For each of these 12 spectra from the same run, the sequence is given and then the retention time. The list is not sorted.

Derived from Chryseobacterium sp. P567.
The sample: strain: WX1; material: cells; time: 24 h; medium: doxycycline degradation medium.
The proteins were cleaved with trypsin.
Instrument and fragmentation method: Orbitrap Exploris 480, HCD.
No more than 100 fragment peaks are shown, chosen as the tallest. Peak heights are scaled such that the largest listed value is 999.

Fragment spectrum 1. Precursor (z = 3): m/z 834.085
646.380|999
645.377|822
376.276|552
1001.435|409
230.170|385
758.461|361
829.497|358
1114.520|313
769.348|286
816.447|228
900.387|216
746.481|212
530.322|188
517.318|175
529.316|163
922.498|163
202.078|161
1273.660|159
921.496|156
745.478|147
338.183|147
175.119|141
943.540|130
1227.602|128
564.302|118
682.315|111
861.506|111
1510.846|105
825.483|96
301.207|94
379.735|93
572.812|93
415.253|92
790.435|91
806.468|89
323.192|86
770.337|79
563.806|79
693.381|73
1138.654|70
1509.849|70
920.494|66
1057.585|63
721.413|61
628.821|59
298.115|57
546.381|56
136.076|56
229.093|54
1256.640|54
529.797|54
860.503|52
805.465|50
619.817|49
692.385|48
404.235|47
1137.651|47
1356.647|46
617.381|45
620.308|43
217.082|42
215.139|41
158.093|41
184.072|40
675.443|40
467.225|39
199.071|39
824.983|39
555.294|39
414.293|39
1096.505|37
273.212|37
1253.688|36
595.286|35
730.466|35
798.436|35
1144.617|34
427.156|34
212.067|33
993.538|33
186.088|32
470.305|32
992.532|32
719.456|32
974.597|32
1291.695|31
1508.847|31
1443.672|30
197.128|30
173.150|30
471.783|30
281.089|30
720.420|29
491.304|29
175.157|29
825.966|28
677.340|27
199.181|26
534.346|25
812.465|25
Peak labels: 136.076 (imm Y), 158.093 (y1-17), 175.119 (y1), 230.170 (cleaved tag), 338.183 (y2), 404.235 (b2), 467.225 (y3), 517.318 (b3), 595.286 (y4), 617.381 (a4), 645.377 (b4), 682.315 (y5), 730.466 (a5), 758.461 (b5), 769.348 (y6), 812.465 (b6-17), 829.497 (b6), 900.387 (y7), 943.540 (b7), 1001.435 (y8), 1057.585 (b8), 1096.505 (y9-18), 1114.520 (y9), 1144.617 (b9), 1227.602 (y10), 1256.640 (b10-17), 1273.660 (b10), 1356.647 (y11), 1443.672 (y12)
Peptide: [TMT6plex]-SSLQLANNSEILTMSSQEYR, strong
Eluted at 35.2 min

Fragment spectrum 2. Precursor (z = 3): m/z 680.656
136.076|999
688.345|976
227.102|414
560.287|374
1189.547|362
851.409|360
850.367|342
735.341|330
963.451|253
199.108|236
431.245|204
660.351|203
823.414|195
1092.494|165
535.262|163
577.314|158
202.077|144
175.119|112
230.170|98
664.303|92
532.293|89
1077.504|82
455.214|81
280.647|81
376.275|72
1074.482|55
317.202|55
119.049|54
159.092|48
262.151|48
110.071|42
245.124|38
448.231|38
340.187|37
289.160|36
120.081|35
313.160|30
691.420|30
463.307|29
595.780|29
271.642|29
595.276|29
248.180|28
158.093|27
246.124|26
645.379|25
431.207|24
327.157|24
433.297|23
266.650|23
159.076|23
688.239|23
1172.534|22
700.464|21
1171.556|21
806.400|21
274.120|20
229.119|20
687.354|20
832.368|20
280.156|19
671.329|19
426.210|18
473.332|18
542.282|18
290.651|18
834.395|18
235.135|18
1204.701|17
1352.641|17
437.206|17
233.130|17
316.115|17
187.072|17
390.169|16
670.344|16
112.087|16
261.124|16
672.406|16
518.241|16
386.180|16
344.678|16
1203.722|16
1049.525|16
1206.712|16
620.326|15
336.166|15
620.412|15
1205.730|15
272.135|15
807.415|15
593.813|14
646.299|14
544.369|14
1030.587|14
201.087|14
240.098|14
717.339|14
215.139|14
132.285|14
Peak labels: 112.087 (imm R-17), 136.076 (imm Y), 158.093 (y1-17), 159.076 (int(DA-28)), 159.092 (imm W), 175.119 (y1), 187.072 (int(DA)), 199.108 (int(PE-28)), 201.087 (int(AE)), 227.102 (int(PE)), 229.119 (int(ID)), 230.170 (cleaved tag), 233.130 (int(YP-28)), 245.124 (y2-17), 246.124 (int(SW-28)), 261.124 (int(YP)), 262.151 (y2), 274.120 (int(SW)), 316.115 (int(DAE)), 317.202 (b1), 340.187 (int(PEI)), 431.207 (y3-17), 431.245 (b2), 448.231 (y3), 455.214 (int(PEID)), 532.293 (a3), 535.262 (y4), 542.282 (b3-18), 560.287 (b3), 595.276 (y10^2+), 595.780 (y10^2+ isotope), 646.299 (y5-18), 660.351 (a4), 664.303 (y5), 688.345 (b4), 735.341 (y6), 823.414 (a5), 850.367 (y7), 851.409 (b5), 963.451 (y8), 1074.482 (y9-18), 1077.504 (b7), 1092.494 (y9), 1189.547 (y10)
Peptide: [TMT6plex]-SNEQYPEIDAESWSR, very strong
Eluted at 29.9 min

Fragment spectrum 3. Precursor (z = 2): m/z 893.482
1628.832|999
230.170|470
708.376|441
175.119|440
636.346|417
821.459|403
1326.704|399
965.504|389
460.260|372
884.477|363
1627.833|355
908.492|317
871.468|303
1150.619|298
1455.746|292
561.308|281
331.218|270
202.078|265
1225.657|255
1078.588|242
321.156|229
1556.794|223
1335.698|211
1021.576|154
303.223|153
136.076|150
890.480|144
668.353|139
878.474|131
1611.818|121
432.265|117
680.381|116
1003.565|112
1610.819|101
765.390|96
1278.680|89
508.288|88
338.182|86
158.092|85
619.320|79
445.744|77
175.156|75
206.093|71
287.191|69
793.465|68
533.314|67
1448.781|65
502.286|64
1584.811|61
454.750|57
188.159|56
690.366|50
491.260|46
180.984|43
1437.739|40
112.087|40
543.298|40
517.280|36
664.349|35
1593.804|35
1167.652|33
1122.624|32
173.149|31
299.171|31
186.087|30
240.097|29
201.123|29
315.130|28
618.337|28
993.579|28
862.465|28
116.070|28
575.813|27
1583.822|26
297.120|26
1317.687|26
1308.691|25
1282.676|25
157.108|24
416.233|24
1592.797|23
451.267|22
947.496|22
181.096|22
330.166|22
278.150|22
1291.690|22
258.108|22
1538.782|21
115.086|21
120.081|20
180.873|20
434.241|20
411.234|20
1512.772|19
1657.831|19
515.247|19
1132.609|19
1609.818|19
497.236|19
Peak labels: 112.087 (imm R-17), 120.081 (imm F), 136.076 (imm Y), 157.108 (y1-18), 158.092 (y1-17), 175.119 (y1), 186.087 (int(QG)), 201.123 (int(IS)), 230.170 (cleaved tag), 240.097 (int(EQ-18)), 258.108 (int(EQ)), 297.120 (int(EQG-18)), 299.171 (int(QGI)), 303.223 (a1), 315.130 (int(EQG)), 321.156 (y2-17), 330.166 (int(SLE)), 331.218 (b1), 338.182 (y2), 432.265 (a2), 434.241 (y3-17), 451.267 (y3), 460.260 (b2), 491.260 (y4-17), 508.288 (y4), 533.314 (a3), 543.298 (b3-18), 561.308 (b3), 619.320 (y5-17), 636.346 (y5), 680.381 (a4), 690.366 (b4-18), 708.376 (b4), 765.390 (y6), 793.465 (a5), 821.459 (b5), 878.474 (y7), 884.477 (precursor-18^2+), 890.480 (b6-18), 908.492 (b6), 947.496 (y8-18), 965.504 (y8), 993.579 (a7), 1003.565 (b7-18), 1021.576 (b7), 1078.588 (y9), 1122.624 (a8), 1132.609 (b8-18), 1150.619 (b8), 1225.657 (y10), 1278.680 (b9), 1308.691 (y11-18), 1317.687 (b10-18), 1326.704 (y11), 1335.698 (b10), 1437.739 (y12-18), 1448.781 (b11), 1455.746 (y12)
Peptide: [TMT6plex]-TETFISLEQGIYR, very strong
Eluted at 38.1 min

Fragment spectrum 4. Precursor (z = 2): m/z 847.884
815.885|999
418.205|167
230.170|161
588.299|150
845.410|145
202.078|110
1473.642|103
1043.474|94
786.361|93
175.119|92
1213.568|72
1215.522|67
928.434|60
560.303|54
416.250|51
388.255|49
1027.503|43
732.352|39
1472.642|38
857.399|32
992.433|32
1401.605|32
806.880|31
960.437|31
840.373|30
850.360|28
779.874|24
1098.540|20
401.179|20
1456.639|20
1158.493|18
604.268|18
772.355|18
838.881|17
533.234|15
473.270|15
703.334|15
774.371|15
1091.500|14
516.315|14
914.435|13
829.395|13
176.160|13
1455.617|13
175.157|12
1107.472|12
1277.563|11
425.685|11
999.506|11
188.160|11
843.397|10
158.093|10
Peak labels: 158.093 (y1-17), 175.119 (y1), 230.170 (cleaved tag), 388.255 (a1), 401.179 (y3-17), 416.250 (b1), 418.205 (y3), 473.270 (b2), 533.234 (y4), 560.303 (a3), 588.299 (b3), 604.268 (y5), 703.334 (y6), 774.371 (y7), 786.361 (b5-64), 815.885 (precursor-64^2+), 838.881 (precursor-18^2+), 845.410 (y8), 850.360 (b5), 857.399 (b6-64), 928.434 (b7-64), 960.437 (y9), 992.433 (b7), 1027.503 (b8-64), 1043.474 (y10-64), 1091.500 (b8), 1098.540 (b9-64), 1107.472 (y10), 1213.568 (b10-64), 1215.522 (y12-64), 1277.563 (b10)
Peptide: [TMT6plex]-WGDM[Oxidation]DAAVADNER, very strong
Eluted at 22.0 min

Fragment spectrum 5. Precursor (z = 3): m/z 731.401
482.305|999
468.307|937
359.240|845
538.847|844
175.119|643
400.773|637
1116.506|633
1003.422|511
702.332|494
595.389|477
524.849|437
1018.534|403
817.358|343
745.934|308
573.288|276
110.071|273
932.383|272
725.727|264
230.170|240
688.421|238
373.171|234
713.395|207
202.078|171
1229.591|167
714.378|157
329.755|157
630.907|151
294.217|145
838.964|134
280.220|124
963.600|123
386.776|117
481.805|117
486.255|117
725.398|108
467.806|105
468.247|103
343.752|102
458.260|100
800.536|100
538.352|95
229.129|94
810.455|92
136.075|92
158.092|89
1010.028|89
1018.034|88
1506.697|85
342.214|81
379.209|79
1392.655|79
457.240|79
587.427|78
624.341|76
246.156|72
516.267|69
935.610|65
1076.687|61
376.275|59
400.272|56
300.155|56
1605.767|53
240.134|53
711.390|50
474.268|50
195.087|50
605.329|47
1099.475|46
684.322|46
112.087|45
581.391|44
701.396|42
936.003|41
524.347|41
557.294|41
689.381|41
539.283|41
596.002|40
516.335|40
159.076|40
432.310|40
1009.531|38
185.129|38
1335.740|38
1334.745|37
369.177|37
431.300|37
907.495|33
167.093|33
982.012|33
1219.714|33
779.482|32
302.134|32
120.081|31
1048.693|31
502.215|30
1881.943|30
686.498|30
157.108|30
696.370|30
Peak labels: 110.071 (imm H), 112.087 (imm R-17), 120.081 (imm F), 136.075 (imm Y), 157.108 (y1-18), 158.092 (y1-17), 167.093 (int(GH-28)), 175.119 (y1), 185.129 (int(LA)), 195.087 (int(GH)), 230.170 (cleaved tag), 294.217 (b1^2+), 300.155 (int(LAD)), 343.752 (b2^2+), 379.209 (y3), 400.773 (b3^2+), 482.305 (b4^2+), 502.215 (y9^2+), 516.267 (y4), 538.847 (b5^2+), 573.288 (y5), 587.427 (b1), 595.389 (b6^2+), 630.907 (b7^2+), 684.322 (y6-18), 686.498 (b2), 688.421 (b8^2+), 702.332 (y6), 725.398 (precursor-18^3+), 725.727 (precursor-17^3+), 745.934 (b9^2+), 800.536 (b3), 810.455 (b10^2+), 817.358 (y7), 838.964 (b11^2+), 907.495 (b12^2+), 932.383 (y8), 935.610 (a4), 936.003 (b13^2+), 963.600 (b4), 1003.422 (y9), 1009.531 (b14^2+), 1010.028 (b14^2+ isotope), 1048.693 (a5), 1076.687 (b5), 1099.475 (y10-17), 1116.506 (y10), 1229.591 (y11), 1392.655 (y12), 1506.697 (y13), 1605.767 (y14)
Peptide: [TMT6plex]-K[TMT6plex]VNYILADDEGHGFR, very strong
Eluted at 29.3 min

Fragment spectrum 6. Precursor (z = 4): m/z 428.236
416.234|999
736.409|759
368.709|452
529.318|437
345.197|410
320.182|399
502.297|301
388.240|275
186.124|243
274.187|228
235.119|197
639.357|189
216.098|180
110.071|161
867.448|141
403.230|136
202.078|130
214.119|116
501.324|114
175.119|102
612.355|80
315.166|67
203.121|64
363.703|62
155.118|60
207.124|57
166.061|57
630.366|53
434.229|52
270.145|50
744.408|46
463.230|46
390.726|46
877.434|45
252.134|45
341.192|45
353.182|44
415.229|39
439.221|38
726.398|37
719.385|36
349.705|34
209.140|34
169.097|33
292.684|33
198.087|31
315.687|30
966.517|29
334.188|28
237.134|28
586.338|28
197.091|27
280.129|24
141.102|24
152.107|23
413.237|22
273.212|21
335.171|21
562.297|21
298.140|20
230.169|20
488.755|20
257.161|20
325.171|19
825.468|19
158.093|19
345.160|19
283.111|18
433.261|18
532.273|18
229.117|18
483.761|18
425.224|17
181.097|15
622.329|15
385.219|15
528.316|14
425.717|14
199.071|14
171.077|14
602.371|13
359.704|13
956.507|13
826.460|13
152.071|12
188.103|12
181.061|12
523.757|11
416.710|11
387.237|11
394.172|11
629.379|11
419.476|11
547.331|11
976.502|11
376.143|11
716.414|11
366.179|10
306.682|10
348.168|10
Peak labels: 110.071 (imm H), 158.093 (y1-17), 175.119 (y1), 186.124 (int(NV-28)), 188.103 (int(TN-28)), 198.087 (int(TN-18)), 207.124 (int(PH-28)), 209.140 (int(HV-28)), 214.119 (int(NV)), 216.098 (int(TN)), 229.117 (int(VE)), 230.169 (cleaved tag), 235.119 (int(PH)), 237.134 (int(HV)), 257.161 (y2-17), 274.187 (y2), 315.166 (int(TNV)), 320.182 (y5^2+), 334.188 (int(PHV)), 345.160 (int(NVM)), 345.197 (b1), 348.168 (int(HVE-18)), 359.704 (y6-18^2+), 366.179 (int(HVE)), 368.709 (y6^2+), 385.219 (y3-18), 388.240 (a2), 403.230 (y3), 416.234 (b2), 425.224 (y7-18^2+), 425.717 (y7-17^2+), 434.229 (y7^2+), 463.230 (int(PHVE)), 483.761 (y8^2+), 501.324 (a3), 502.297 (y4), 529.318 (b3), 532.273 (y9-17^2+), 562.297 (int(PHVEV)), 602.371 (a4), 612.355 (b4-18), 622.329 (y5-17), 630.366 (b4), 639.357 (y5), 716.414 (a5), 719.385 (y6-17), 726.398 (b5-18), 736.409 (y6), 744.408 (b5), 825.468 (b6-18), 867.448 (y7), 956.507 (b7-18), 966.517 (y8)
Peptide: [TMT6plex]-DALTNVMPHVEVR, very strong
Eluted at 32.0 min

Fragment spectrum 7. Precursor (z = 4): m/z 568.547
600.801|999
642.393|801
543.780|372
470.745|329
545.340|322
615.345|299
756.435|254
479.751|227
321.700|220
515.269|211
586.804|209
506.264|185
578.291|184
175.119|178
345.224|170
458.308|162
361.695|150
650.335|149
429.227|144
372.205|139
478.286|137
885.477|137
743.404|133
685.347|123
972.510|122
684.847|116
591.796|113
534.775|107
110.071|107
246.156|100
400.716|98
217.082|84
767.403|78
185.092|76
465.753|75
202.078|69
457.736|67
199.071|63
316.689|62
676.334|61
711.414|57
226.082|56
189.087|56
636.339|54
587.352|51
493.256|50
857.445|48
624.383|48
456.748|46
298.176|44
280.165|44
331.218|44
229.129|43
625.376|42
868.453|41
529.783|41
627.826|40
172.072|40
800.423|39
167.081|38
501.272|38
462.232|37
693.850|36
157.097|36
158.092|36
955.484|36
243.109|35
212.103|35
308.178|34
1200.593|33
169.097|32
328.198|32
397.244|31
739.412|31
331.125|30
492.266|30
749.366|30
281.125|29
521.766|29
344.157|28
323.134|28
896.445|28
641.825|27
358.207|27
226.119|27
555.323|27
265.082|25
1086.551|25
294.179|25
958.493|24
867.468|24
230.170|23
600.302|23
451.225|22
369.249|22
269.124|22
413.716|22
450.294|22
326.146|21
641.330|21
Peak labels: 110.071 (imm H), 157.097 (int(PS-28)), 158.092 (y1-17), 167.081 (int(PS-18)), 172.072 (int(GN)), 175.119 (y1), 185.092 (int(PS)), 189.087 (int(SE-28)), 199.071 (int(SE-18)), 212.103 (int(NP)), 217.082 (int(SE)), 229.129 (y2-17), 230.170 (cleaved tag), 243.109 (int(QGG)), 246.156 (y2), 280.165 (int(PSI-18)), 298.176 (int(PSI)), 308.178 (b3^2+), 321.700 (y6^2+), 328.198 (y3-17), 331.125 (int(SEN)), 331.218 (b1), 344.157 (int(QGGT)), 345.224 (y3), 372.205 (b4^2+), 397.244 (int(PSIV)), 400.716 (b5^2+), 429.227 (b6^2+), 450.294 (a2), 458.308 (y4), 470.745 (b7-18^2+), 478.286 (b2), 479.751 (b7^2+), 506.264 (b8-18^2+), 515.269 (b8^2+), 534.775 (b9-18^2+), 543.780 (b9^2+), 545.340 (y5), 587.352 (a3), 591.796 (b10-18^2+), 600.801 (b10^2+), 615.345 (b3), 624.383 (y6-18), 641.330 (b11-18^2+), 641.825 (b11-17^2+), 642.393 (y6), 650.335 (b11^2+), 684.847 (b12-18^2+), 685.347 (b12-18^2+ isotope), 693.850 (b12^2+), 739.412 (y7-17), 743.404 (b4), 749.366 (b13-18^2+), 756.435 (y7), 800.423 (b5), 857.445 (b6), 867.468 (y8-18), 868.453 (y8-17), 885.477 (y8), 955.484 (y9-17), 958.493 (b7), 972.510 (y9), 1086.551 (b9), 1200.593 (b10)
Peptide: [TMT6plex]-TFHQGGTAGNVSENPSIVAR, very strong
Eluted at 20.0 min

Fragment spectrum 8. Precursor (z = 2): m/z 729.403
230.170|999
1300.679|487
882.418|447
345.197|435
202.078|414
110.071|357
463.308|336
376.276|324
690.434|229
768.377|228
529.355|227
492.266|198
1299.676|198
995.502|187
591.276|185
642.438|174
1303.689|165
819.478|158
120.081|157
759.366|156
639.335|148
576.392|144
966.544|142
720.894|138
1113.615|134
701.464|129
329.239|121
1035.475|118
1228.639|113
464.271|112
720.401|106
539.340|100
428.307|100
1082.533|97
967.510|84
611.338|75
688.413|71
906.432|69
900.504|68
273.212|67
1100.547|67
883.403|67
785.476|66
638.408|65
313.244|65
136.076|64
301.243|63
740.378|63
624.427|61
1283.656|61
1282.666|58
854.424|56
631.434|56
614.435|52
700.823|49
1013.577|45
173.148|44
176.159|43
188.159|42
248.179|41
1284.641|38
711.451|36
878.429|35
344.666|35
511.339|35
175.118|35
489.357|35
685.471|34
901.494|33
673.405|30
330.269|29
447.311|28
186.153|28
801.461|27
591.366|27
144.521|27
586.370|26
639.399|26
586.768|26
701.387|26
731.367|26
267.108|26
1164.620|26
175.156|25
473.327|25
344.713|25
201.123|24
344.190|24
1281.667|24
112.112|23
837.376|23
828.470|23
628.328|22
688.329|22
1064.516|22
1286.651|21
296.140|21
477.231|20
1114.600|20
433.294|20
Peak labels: 120.081 (imm F), 230.170 (cleaved tag), 345.197 (b1), 376.276 (y1), 463.308 (y2), 464.271 (a2), 492.266 (b2), 576.392 (y3), 611.338 (a3), 639.335 (b3), 673.405 (y4-17), 690.434 (y4), 720.401 (precursor-18^2+), 720.894 (precursor-17^2+), 740.378 (a4), 768.377 (b4), 801.461 (y5-18), 819.478 (y5), 854.424 (a5), 882.418 (b5), 966.544 (y6), 967.510 (a6), 995.502 (b6), 1064.516 (b7-18), 1082.533 (b7), 1113.615 (y7)
Peptide: [TMT6plex]-DFFENISK[TMT6plex], very strong
Eluted at 35.5 min

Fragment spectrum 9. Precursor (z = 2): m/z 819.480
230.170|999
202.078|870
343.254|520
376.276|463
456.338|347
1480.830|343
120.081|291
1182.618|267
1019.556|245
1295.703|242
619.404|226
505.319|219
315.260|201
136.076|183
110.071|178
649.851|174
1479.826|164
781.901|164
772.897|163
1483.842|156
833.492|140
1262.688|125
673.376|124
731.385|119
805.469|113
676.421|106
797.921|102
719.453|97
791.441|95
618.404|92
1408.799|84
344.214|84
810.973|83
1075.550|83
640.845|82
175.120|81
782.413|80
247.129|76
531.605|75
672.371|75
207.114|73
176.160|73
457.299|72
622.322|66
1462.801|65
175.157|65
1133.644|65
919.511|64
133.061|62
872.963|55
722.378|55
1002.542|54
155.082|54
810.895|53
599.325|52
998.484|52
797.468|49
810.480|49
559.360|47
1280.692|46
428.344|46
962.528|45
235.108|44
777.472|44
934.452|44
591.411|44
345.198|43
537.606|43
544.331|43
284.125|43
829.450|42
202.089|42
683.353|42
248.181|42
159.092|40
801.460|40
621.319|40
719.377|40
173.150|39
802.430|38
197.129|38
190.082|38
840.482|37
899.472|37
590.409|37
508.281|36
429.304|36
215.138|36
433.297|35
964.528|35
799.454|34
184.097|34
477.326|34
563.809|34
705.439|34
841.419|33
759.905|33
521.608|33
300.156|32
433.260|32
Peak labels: 136.076 (imm Y), 230.170 (cleaved tag), 315.260 (a1), 343.254 (b1), 376.276 (y1), 428.344 (a2), 456.338 (b2), 505.319 (y2), 591.411 (a3), 618.404 (y3), 619.404 (b3), 676.421 (b4), 719.453 (y4), 777.472 (a5), 805.469 (b5), 810.480 (precursor-18^2+), 810.973 (precursor-17^2+), 833.492 (y5), 919.511 (b6), 962.528 (y6), 1002.542 (b7-18), 1019.556 (y7), 1133.644 (b8), 1182.618 (y8), 1262.688 (b9), 1295.703 (y9)
Peptide: [TMT6plex]-LLYGENTIEK[TMT6plex], very strong
Eluted at 33.0 min

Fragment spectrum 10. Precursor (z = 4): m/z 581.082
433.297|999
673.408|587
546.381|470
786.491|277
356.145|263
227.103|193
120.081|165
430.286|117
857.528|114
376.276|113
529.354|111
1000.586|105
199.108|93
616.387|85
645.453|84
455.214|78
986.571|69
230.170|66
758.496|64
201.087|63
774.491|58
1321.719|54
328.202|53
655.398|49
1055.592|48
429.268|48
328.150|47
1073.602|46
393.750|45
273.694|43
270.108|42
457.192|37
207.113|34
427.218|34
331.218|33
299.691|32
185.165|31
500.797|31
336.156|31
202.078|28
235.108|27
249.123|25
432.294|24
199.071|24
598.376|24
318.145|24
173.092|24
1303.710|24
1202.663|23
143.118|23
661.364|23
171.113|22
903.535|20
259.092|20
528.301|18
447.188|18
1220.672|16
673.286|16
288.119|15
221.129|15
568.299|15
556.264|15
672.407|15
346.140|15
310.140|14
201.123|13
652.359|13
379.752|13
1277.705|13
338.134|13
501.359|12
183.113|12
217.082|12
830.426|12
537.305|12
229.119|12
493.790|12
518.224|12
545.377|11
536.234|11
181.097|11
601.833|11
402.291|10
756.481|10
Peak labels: 120.081 (imm F), 143.118 (int(GI-28)), 171.113 (int(GI)), 173.092 (int(AE-28)), 181.097 (int(TP-18)), 199.071 (int(ES-18)), 199.108 (int(TP)), 201.087 (int(AE)), 201.123 (int(EV-28)), 207.113 (int(SF-28)), 217.082 (int(ES)), 221.129 (int(FT-28)), 227.103 (int(PE)), 229.119 (int(EV)), 230.170 (cleaved tag), 235.108 (int(SF)), 249.123 (int(FT)), 259.092 (int(EE)), 270.108 (int(AES-18)), 273.694 (y3^2+), 288.119 (int(AES)), 310.140 (int(TPE-18)), 318.145 (int(SFT-18)), 328.150 (int(TPE)), 331.218 (b1), 336.156 (int(SFT)), 338.134 (int(PEE-18)), 356.145 (int(PEE)), 376.276 (y1), 402.291 (a2), 430.286 (b2), 433.297 (y2), 455.214 (int(PEEV)), 457.192 (int(TPEE)), 500.797 (y7^2+), 501.359 (a3), 529.354 (b3), 546.381 (y3), 568.299 (int(PEEVI)), 598.376 (b4-18), 616.387 (b4), 645.453 (y4), 655.398 (b5-18), 673.408 (b5), 756.481 (y5-18), 758.496 (a6), 774.491 (y5), 786.491 (b6), 857.528 (b7), 903.535 (y6), 986.571 (b8), 1000.586 (y7), 1055.592 (b9-18), 1073.602 (b9), 1202.663 (b10-18), 1220.672 (b10), 1303.710 (b11-18), 1321.719 (b11)
Peptide: [TMT6plex]-TVVSGIAESFTPEEVIGK[TMT6plex], very strong
Eluted at 41.7 min

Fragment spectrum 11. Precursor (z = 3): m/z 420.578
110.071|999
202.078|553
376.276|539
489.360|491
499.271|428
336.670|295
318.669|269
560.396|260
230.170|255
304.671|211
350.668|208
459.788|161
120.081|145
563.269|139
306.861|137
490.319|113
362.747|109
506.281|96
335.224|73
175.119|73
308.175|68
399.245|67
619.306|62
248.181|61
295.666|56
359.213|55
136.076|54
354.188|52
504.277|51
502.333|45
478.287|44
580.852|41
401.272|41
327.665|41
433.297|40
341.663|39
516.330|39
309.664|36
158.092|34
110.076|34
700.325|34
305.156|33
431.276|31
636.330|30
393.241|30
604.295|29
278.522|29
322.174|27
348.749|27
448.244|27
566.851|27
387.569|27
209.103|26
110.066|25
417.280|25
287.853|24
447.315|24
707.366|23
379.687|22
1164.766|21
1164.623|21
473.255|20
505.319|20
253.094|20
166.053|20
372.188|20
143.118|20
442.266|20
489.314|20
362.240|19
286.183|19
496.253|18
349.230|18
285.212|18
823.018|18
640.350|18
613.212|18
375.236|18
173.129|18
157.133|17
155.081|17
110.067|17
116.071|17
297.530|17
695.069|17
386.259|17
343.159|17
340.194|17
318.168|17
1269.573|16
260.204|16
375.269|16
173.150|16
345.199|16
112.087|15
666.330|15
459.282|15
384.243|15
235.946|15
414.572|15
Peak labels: 110.071 (imm H), 230.170 (cleaved tag), 341.663 (b4-18^2+), 349.230 (y4^2+), 350.668 (b4^2+), 376.276 (y1), 384.243 (b2-64), 399.245 (precursor-64^3+), 414.572 (precursor-18^3+), 442.266 (y6^2+), 448.244 (b2), 489.360 (y2), 499.271 (b3-64), 560.396 (y3), 563.269 (b3), 636.330 (b4-64), 700.325 (b4), 707.366 (b5-64)
Peptide: [TMT6plex]-M[Oxidation]ADHAIK[TMT6plex], very strong
Eluted at 14.0 min

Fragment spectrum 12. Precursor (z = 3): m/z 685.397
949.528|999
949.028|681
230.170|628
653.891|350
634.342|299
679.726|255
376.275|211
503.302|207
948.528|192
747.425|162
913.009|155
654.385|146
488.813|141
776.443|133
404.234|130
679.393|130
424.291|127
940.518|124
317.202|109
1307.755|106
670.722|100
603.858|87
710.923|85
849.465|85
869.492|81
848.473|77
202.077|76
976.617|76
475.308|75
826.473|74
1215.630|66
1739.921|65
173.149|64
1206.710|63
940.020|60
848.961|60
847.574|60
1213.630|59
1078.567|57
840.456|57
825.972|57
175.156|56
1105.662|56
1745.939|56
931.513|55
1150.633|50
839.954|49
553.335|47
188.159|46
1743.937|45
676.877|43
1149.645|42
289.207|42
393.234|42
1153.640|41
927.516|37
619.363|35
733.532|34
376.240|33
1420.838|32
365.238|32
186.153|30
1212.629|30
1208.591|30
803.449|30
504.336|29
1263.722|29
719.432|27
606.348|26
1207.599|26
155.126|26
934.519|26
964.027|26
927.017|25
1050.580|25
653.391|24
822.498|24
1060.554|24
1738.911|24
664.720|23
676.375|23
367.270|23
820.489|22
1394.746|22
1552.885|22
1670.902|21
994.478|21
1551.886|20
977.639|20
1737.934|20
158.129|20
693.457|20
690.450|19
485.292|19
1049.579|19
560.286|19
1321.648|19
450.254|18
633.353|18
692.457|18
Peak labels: 230.170 (cleaved tag), 289.207 (a1), 317.202 (b1), 367.270 (y2^2+), 376.240 (a2), 376.275 (y1), 404.234 (b2), 424.291 (y3^2+), 475.308 (a3), 485.292 (b3-18), 488.813 (y4^2+), 503.302 (b3), 553.335 (y5^2+), 603.858 (y6^2+), 606.348 (a4), 634.342 (b4), 654.385 (y7^2+), 679.393 (precursor-18^3+), 679.726 (precursor-17^3+), 710.923 (y8^2+), 719.432 (a5), 733.532 (y2), 747.425 (b5), 776.443 (y9^2+), 825.972 (y10^2+), 826.473 (y10^2+ isotope), 839.954 (b11^2+), 840.456 (b11^2+ isotope), 847.574 (y3), 848.473 (b6), 869.492 (y11^2+), 931.513 (b7-18), 949.528 (b7), 976.617 (y4), 1060.554 (b8-18), 1078.567 (b8), 1105.662 (y5), 1206.710 (y6), 1207.599 (b9), 1307.755 (y7), 1321.648 (b10), 1420.838 (y8), 1551.886 (y9), 1552.885 (y9 isotope)
Peptide: [TMT6plex]-SSVMITTEENK[TMT6plex]K[TMT6plex], very strong
Eluted at 24.7 min